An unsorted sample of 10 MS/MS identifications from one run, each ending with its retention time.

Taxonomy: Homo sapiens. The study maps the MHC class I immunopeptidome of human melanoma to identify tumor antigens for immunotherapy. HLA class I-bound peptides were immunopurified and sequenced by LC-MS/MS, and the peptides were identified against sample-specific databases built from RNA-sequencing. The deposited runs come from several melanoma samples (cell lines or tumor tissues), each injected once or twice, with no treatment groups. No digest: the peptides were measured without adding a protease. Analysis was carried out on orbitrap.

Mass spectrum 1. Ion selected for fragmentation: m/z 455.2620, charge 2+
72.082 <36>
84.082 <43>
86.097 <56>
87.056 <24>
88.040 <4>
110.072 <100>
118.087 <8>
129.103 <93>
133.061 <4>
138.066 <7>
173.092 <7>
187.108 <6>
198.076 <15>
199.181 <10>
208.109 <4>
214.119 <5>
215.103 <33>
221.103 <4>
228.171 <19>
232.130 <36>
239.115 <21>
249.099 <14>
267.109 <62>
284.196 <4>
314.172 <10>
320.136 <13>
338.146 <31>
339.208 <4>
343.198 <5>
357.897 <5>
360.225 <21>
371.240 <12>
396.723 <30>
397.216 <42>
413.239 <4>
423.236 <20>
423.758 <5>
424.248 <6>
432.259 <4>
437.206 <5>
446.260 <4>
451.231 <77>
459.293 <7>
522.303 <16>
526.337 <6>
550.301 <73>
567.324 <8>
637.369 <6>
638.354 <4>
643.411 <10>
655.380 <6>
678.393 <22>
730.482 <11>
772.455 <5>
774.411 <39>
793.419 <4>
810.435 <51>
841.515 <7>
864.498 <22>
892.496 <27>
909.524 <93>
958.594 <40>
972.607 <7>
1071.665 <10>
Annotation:
  72.082 immonium V
  84.082 immonium K-NH3
  86.097 immonium L/I
  87.056 immonium N
  110.072 immonium H
  118.087 y1
  214.119 y2-H2O
  215.103 y2-NH3
  228.171 internal-VK
  232.130 y2
  239.115 a2
  249.099 b2-H2O
  267.109 b2
  284.196 internal-AIV
  314.172 internal-EAI
  320.136 b3-H2O
  338.146 b3
  343.198 y3-NH3
  360.225 y3
  396.723 b7++
  413.239 internal-EAIV
  423.236 a4
  446.260 p-H2O++
  451.231 b4
  459.293 y4
  522.303 a5
  550.301 b5
  643.411 y6
  678.393 b6
  772.455 y7
Interpretation: HEAIVKNV
Estimated confidence: secure
tR = 28.2 min

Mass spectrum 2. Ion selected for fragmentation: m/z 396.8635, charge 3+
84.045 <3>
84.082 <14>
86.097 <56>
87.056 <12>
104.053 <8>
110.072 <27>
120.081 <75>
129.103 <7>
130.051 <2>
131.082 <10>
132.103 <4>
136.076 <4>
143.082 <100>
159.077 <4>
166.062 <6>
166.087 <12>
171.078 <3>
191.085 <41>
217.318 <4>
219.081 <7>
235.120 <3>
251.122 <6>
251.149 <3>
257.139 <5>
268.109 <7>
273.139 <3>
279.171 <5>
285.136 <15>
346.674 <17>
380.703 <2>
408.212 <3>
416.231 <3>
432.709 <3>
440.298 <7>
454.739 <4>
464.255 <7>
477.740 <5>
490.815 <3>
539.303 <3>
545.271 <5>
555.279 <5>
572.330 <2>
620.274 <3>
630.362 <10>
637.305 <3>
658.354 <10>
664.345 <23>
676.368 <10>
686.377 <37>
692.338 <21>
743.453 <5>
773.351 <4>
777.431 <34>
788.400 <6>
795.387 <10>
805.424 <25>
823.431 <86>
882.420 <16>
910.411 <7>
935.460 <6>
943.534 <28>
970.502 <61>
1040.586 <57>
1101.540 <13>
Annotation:
  86.097 immonium L/I
  87.056 immonium N
  104.053 immonium M
  110.072 immonium H
  120.081 immonium F
  166.087 y1
  191.085 a2
  219.081 b2
  251.149 internal-HL
  257.139 internal-FH-CO
  279.171 y2
  285.136 internal-FH
  408.212 internal-HNR
  416.231 y3
  545.271 internal-HNRH
  555.279 internal-FHNR
  572.330 y4
  686.377 y5
  773.351 b6
  823.431 y6
  882.420 a7
  910.411 b7
  970.502 y7
  1101.540 y8
Interpretation: SMFHNRHLF
Estimated confidence: secure
tR = 47.7 min

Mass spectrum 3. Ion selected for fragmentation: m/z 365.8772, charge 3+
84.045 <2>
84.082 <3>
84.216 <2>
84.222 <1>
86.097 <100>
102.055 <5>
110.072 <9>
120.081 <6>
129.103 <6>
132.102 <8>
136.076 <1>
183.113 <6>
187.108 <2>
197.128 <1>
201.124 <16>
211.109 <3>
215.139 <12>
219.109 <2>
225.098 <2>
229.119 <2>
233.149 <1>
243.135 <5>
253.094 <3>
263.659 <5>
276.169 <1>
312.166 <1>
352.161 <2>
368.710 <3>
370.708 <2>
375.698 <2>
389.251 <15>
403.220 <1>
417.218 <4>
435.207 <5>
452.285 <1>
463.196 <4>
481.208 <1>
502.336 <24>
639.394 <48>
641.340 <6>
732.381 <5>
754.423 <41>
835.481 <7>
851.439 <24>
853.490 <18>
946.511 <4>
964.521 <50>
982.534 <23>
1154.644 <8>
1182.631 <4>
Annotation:
  84.045 immonium E-H2O
  86.097 immonium L/I
  102.055 immonium E
  110.072 immonium H
  132.102 y1
  201.124 internal-EV-CO
  211.109 internal-EV-H2O
  215.139 a2
  225.098 internal-DH-CO
  229.119 internal-EV
  233.149 y2
  243.135 b2
  253.094 internal-DH
  352.161 internal-VDH
  368.710 y6-H2O++
  389.251 y3
  481.208 internal-EVDH
  502.336 y4
  639.394 y5
  754.423 y6
  835.481 y7-H2O
  853.490 y7
  946.511 b8-H2O
  964.521 b8
  982.534 y8
Interpretation: LEVDHIRTI
Estimated confidence: secure
tR = 54.2 min

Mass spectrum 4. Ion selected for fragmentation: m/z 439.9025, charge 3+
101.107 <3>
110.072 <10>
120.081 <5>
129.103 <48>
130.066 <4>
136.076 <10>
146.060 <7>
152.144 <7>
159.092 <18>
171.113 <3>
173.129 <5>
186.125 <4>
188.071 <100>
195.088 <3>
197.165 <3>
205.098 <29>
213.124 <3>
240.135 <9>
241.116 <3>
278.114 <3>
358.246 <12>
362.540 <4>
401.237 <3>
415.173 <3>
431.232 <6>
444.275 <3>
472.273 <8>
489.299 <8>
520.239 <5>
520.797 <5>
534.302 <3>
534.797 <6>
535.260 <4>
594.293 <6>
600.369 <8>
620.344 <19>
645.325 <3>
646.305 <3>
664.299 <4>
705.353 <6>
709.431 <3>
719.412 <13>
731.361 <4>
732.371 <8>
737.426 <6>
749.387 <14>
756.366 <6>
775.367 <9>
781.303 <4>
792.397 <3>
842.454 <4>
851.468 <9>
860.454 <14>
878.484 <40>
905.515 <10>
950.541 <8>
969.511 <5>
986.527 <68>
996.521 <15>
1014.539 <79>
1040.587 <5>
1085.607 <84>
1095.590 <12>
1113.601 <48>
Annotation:
  101.107 immonium K
  110.072 immonium H
  136.076 immonium Y
  159.092 immonium W
  205.098 y1
  278.114 internal-GGY
  401.237 b3
  415.173 internal-HGGY
  444.275 a4
  472.273 b4
  600.369 b5
  709.431 a6
  719.412 b6-H2O
  737.426 b6
  851.468 b8
  996.521 b9-H2O
  1014.539 b9
  1085.607 a10
  1095.590 b10-H2O
  1113.601 b10
Interpretation: RMLAKHGGYVW
Estimated confidence: secure
tR = 43.8 min

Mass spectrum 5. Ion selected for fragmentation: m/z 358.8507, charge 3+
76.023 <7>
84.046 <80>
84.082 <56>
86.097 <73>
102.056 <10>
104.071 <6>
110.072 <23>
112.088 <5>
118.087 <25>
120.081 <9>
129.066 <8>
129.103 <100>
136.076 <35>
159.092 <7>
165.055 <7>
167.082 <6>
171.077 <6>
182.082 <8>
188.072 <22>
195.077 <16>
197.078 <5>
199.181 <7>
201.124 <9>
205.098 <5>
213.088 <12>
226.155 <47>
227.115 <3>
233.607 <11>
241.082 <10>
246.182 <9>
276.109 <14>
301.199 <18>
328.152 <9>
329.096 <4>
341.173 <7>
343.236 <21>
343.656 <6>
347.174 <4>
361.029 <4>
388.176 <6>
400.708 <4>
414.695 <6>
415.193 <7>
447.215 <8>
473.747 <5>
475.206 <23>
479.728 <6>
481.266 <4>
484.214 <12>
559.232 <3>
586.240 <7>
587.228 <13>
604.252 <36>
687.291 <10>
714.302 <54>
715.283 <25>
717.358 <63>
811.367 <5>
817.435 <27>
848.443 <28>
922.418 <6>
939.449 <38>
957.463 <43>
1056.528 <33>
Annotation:
  84.046 immonium E-H2O
  84.082 immonium K-NH3
  102.056 immonium E
  112.088 immonium R-NH3
  118.087 y1
  241.082 b2-NH3
  246.182 y2
  343.236 y3
  388.176 internal-RCQ
  400.708 y7-NH3++
  415.193 b7++
  473.747 y8++
  484.214 b4-NH3
  586.240 b5-H2O
  587.228 b5-NH3
  604.252 b5
  714.302 b6-H2O
  715.283 b6-NH3
  811.367 b7-H2O
  817.435 y7
  939.449 b8-H2O
  957.463 b8
Interpretation: QESRCQPKV
Estimated confidence: secure
tR = 21.1 min

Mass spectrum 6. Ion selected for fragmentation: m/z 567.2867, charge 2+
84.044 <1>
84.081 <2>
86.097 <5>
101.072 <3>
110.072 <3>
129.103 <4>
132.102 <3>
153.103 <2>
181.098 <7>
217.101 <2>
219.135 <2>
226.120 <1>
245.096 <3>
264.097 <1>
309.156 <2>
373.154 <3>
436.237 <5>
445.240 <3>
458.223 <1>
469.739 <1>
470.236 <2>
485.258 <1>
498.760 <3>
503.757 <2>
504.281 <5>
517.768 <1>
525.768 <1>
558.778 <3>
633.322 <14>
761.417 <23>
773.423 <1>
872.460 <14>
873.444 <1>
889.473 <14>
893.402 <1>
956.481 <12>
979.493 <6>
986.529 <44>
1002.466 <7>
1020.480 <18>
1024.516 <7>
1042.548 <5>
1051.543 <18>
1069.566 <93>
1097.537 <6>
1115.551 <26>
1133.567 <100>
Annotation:
  84.044 immonium E-H2O
  84.081 immonium K-NH3
  86.097 immonium L/I
  101.072 immonium Q
  132.102 y1
  181.098 b2-CH4SO
  217.101 a2
  219.135 y2
  245.096 b2
  309.156 b3-CH4SO
  373.154 b3
  436.237 y7-H2O++
  445.240 y7++
  458.223 b7++
  485.258 y8-NH3++
  504.281 y4
  558.778 p-NH3++
  633.322 y5
  761.417 y6
  872.460 y7-NH3
  889.473 y7
  986.529 y8
  1002.466 b8
  1133.567 p
Interpretation: M[Oxidation]PQKERESI
Estimated confidence: secure
tR = 19.3 min

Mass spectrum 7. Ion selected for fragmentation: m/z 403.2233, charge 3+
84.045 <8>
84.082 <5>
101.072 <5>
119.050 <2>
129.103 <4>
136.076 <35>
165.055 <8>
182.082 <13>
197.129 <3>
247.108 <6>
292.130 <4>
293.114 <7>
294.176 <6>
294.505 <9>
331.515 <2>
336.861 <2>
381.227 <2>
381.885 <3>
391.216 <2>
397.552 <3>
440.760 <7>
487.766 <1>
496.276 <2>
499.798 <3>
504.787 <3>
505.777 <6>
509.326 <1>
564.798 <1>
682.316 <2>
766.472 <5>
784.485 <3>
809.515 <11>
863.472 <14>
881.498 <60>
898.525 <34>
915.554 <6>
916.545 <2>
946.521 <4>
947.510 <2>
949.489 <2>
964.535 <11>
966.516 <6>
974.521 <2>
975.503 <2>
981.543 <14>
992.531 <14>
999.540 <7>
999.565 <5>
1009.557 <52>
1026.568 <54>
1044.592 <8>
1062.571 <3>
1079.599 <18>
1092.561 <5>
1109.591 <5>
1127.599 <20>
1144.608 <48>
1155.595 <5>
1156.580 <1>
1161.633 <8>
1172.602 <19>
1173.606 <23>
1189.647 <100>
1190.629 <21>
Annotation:
  84.045 immonium Q-NH3
  84.082 immonium K-NH3
  101.072 a1
  136.076 immonium Y
  182.082 y1
  292.130 y2-H2O
  293.114 y2-NH3
  381.227 b3-NH3
  397.552 p-NH3+++
  440.760 b7-H2O++
  504.787 b8-H2O++
  509.326 b4-NH3
  682.316 y5
  766.472 b6-NH3
  881.498 b7-NH3
  898.525 b7
  949.489 y7-NH3
  966.516 y7
  1009.557 b8-NH3
  1062.571 y8-NH3
  1079.599 y8
Interpretation: QLRKTRDQY
Estimated confidence: secure
tR = 14.8 min

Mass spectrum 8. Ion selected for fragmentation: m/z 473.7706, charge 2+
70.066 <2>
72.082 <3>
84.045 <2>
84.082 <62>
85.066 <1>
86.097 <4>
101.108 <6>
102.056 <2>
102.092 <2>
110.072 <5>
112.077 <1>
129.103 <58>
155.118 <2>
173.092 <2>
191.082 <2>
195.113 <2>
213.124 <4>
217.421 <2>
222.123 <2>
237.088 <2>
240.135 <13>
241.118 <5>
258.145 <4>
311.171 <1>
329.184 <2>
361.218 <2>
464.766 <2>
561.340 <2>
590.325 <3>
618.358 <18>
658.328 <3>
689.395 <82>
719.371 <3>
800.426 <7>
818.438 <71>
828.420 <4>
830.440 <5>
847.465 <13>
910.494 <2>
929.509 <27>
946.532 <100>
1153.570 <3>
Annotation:
  72.082 immonium V
  84.045 immonium E-H2O
  84.082 immonium K-NH3
  86.097 immonium L/I
  101.108 a1
  102.056 immonium E
  240.135 b2-H2O
  241.118 b2-NH3
  258.145 b2
  311.171 b3-H2O
  329.184 b3
  361.218 y3
  464.766 p-H2O++
  561.340 y5
  618.358 y6
  689.395 y7
  800.426 y8-H2O
  818.438 y8
  946.532 p
Interpretation: KEAGSLRSV
Estimated confidence: probable
tR = 23.8 min

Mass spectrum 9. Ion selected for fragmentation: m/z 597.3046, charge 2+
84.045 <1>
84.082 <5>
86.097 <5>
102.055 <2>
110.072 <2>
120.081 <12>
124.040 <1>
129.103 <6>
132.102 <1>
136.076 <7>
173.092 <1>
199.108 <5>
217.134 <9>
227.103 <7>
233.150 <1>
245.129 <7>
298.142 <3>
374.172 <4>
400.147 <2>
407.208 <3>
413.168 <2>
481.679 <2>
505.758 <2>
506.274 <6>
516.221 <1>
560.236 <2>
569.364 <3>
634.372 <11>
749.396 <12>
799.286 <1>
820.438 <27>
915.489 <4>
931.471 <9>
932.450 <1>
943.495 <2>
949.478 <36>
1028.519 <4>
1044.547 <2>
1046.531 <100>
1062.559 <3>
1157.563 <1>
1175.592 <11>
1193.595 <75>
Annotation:
  84.045 immonium E-H2O
  84.082 immonium K-NH3
  102.055 immonium E
  120.081 immonium F
  199.108 internal-PE-CO
  217.134 a2
  227.103 internal-PE
  245.129 b2
  298.142 internal-PEA
  374.172 b3
  407.208 y3
  413.168 internal-PEAD
  506.274 y4
  560.236 b5
  634.372 y5
  749.396 y6
  820.438 y7
  931.471 y8-H2O
  932.450 y8-NH3
  943.495 b8
  949.478 y8
  1028.519 y9-H2O
  1044.547 b9
  1046.531 y9
  1193.595 p
Interpretation: FPEADKVRTM
Estimated confidence: secure
tR = 45.7 min

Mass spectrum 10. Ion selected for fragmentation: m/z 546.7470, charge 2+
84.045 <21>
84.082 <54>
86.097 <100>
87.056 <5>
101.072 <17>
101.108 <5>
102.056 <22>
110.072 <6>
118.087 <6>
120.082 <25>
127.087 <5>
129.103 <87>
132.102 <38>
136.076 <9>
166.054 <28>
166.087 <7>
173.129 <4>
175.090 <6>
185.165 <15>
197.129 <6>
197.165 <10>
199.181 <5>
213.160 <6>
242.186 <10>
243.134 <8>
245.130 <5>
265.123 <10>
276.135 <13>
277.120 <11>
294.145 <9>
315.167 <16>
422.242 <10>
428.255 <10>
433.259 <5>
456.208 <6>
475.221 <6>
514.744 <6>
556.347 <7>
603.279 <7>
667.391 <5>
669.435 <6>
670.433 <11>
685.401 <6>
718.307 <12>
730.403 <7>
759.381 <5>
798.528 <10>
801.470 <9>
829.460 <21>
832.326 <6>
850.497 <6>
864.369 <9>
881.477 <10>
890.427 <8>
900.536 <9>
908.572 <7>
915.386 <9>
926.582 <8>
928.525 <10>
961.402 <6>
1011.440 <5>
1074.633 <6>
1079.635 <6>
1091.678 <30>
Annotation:
  84.045 immonium E-H2O
  86.097 immonium L/I
  87.056 immonium N
  101.072 immonium Q
  102.056 immonium E
  120.082 immonium F
  132.102 y1
  243.134 y2-H2O
  245.130 b2
  456.208 internal-PTEQ
  475.221 b4
  603.279 b5
  718.307 b6
  961.402 b8
Interpretation: FPTEQDNEI
Estimated confidence: secure
tR = 57.6 min